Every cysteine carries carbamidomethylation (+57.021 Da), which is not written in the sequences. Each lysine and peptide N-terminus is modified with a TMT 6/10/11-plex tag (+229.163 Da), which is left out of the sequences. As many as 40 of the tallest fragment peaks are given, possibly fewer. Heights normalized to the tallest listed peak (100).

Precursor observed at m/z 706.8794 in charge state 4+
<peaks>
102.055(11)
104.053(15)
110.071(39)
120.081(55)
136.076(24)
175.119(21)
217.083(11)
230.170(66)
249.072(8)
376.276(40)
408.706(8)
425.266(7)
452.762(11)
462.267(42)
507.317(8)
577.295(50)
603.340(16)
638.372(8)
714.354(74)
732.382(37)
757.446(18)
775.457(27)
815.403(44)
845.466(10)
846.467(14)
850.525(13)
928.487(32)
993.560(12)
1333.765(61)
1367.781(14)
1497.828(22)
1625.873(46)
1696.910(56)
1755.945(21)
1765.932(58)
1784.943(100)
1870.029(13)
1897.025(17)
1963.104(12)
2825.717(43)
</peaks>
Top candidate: MLEEIMKYEASILTHDSSIR (0.99)
Molecular formula: C118[13C]8H208N28[15N]2O38S2 | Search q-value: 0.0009 | Neutral mass: 2823.488 Da | Order not shown by the fragments: M1-E3, M6-K7, Y8-E9, S11-I12, S17-I19
Assignments: 175.119 is y1, 462.267 is y4, 577.295 is y5, 714.354 is y6, 815.403 is y7, 928.487 is y8, 603.340 is b3, 732.382 is b4, 845.466 is b5, 1333.765 is b7, 1625.873 is b9, 1696.910 is b10, 1897.025 is b12, 1765.932 is b11-H2O, 102.055 is E immonium, 104.053 is M immonium, 110.071 is H immonium, 136.076 is Y immonium, 230.170 is intact tag

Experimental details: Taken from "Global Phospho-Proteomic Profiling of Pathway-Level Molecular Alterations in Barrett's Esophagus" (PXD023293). Organism of origin: Homo sapiens. Experimental condition: material: esophageal biopsy; multiplexed: Barrett's esophagus, paired adjacent normal and non-Barrett's control biopsies. Digestion: trypsin. Instrument for these spectra: Q Exactive HF-X. Processing: isotope clusters collapsed and converted to charge 1; other peaks left as measured.